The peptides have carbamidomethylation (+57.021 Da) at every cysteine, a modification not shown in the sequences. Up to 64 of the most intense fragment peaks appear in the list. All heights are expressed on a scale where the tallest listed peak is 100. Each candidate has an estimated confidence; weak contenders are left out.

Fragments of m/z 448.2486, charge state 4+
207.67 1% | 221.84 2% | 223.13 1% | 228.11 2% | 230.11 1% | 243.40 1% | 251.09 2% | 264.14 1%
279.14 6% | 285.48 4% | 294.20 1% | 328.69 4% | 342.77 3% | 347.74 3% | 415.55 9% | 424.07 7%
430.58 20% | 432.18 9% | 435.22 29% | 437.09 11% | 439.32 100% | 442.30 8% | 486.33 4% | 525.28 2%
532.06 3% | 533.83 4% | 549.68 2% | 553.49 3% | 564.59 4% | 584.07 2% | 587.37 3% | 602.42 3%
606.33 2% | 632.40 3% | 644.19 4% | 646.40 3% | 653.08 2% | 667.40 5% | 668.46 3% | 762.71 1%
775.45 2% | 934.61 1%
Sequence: K(+4)VAHSDK(+4)PGSTSTASFR(+6) (0.99)
Mods: a SILAC label on K1, a SILAC label on K7 and a heavy SILAC label on R17 | Formula: C69[13C]6H114[2H]8N24O26 | Calculated monoisotopic mass: 1788.9666 Da | Precursor mass error: -0.7 ppm | Explained intensity: 11% | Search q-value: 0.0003 | Protein match: Vesicle-associated membrane protein-associated protein A (VAPA, Q9P0L0) | Location: 205-221 | Measured neutral mass: 1788.965 Da | Order not fixed by the main ion series: K1-S5, D6-G9, S10-S12, S15-R17
Peak identities: 415.55 y3, 432.18 y8(2+), 486.33 y4, 587.37 y5, 602.42 b12(2+), 632.40 y12(2+)

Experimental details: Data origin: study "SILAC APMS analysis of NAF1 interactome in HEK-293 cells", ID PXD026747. The sample analysed here came from Homo sapiens. Sample conditions: strain: Flp-In T-REx 293; material: cells; time: 3 h induction. The peptides result from digestion with trypsin. Acquisition instrument: LTQ Orbitrap Elite. The fragment scans are low resolution (about ±0.5 m/z).